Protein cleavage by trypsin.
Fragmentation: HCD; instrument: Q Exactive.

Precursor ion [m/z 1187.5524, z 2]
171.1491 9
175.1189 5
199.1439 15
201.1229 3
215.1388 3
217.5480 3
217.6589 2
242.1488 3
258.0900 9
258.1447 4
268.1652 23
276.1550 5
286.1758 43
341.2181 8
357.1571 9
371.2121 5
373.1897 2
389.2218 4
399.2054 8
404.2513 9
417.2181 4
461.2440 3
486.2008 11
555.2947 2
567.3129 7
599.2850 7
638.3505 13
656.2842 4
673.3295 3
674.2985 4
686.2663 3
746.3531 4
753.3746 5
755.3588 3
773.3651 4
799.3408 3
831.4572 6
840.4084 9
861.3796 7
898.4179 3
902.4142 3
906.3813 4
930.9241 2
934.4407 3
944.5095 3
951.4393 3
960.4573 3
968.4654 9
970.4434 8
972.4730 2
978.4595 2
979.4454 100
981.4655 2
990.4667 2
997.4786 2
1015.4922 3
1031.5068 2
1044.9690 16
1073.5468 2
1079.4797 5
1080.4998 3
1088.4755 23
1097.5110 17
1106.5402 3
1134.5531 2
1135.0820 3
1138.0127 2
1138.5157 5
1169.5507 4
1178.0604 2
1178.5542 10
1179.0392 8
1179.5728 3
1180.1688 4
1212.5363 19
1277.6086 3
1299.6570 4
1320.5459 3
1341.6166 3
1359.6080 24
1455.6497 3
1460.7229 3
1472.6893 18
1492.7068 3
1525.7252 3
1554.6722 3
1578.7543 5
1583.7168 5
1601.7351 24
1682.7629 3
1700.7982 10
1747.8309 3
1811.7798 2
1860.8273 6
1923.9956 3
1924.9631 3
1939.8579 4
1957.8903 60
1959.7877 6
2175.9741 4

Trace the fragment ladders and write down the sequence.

Converting the precursor at m/z 1187.5524 (2+) to neutral mass gives 2373.090 Da.

Take water plus a proton (19.018) as the start and read the y series from the C-terminus:
y2 276.1550: +257.1372 = a gap (could be E + K, or R + T, in either order)
y3 404.2513: +128.0963 = K
y4 567.3129: +163.0616 = Y
y5 638.3505: +71.0376 = A
y6 753.3746: +115.0241 = D
y7 840.4084: +87.0338 = S
y8 968.4654: +128.0570 = Q
y9 1097.5110: +129.0456 = E
y10 1212.5363: +115.0253 = D
y11 1359.6080: +147.0717 = F
y12 1472.6893: +113.0813 = L/I
y13 1601.7351: +129.0458 = E
y14 1700.7982: +99.0631 = V
y15 1860.8273: +160.0291 = C(+57.02)
y16 1957.8903: +97.0630 = P
y18 2175.9741: +218.0838 = a gap (could be A + M(+15.99), or M + S, in either order)
Gap between the last y ion and the whole peptide (MH+): 198.12 = a mass that would fit V + V

b ions: N-terminus first, starting mass one proton (1.007):
b2 199.1439: +198.1366 = a mass that would fit V + V
b3 286.1758: +87.0319 = S
b4 417.2181: +131.0423 = M
b6 674.2985: +257.0804 = a gap (could be C(+57.02) + P, in either order)
b7 773.3651: +99.0666 = V
b8 902.4142: +129.0491 = E
b9 1015.4922: +113.0780 = L/I

So far the sequence reads [198.1366]SMPC[Carbamidomethyl]VELFDEQSDAYK[257.1372], with masses in place of the unread parts. L = Leu or Ile.

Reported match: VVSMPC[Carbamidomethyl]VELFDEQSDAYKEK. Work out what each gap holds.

VV accounts for the 198.1366 gap (calc. 198.137).
EK accounts for the 257.1372 gap (calc. 257.138).
Whole peptide: calculated 2373.087 Da, measured 2373.090.

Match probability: 99%
Assignments: 276.16 = y_2 | 404.25 = y_3 | 567.31 = y_4 | 638.35 = y_5 | 753.37 = y_6 | 840.41 = y_7 | 968.47 = y_8 | 1097.51 = y_9 | 1212.54 = y_10 | 1359.61 = y_11 | 1472.69 = y_12 | 1601.74 = y_13 | 1700.80 = y_14 | 1860.83 = y_15 | 930.92 = y_15++ | 1957.89 = y_16 | 979.45 = y_16++ | 1044.97 = y_17++ | 2175.97 = y_18 | 1088.48 = y_18++ | 1138.01 = y_19++ | 199.14 = b_2 | 286.18 = b_3 | 417.22 = b_4 | 674.30 = b_6 | 773.37 = b_7 | 902.41 = b_8 | 1015.49 = b_9 | 258.14 = y_2-H2O | 951.44 = y_8-NH3 | 1455.65 = y_12-NH3 | 1583.72 = y_13-H2O | 1939.86 = y_16-H2O | 970.44 = y_16-H2O++ | 268.17 = b_3-H2O | 399.21 = b_4-H2O | 656.28 = b_6-H2O | 755.36 = b_7-H2O | 997.48 = b_9-H2O | 171.15 = a_2 | 389.22 = a_4 | 1178.55 = precursor-H2O++ | 1179.04 = precursor-NH3++ | 258.09 = int PC[Carbamidomethyl] | 357.16 = int PC[Carbamidomethyl]V | 486.20 = int PC[Carbamidomethyl]VE | 599.29 = int PC[Carbamidomethyl]VEL | 746.35 = int PC[Carbamidomethyl]VELF | 1138.52 = y_19++ 13C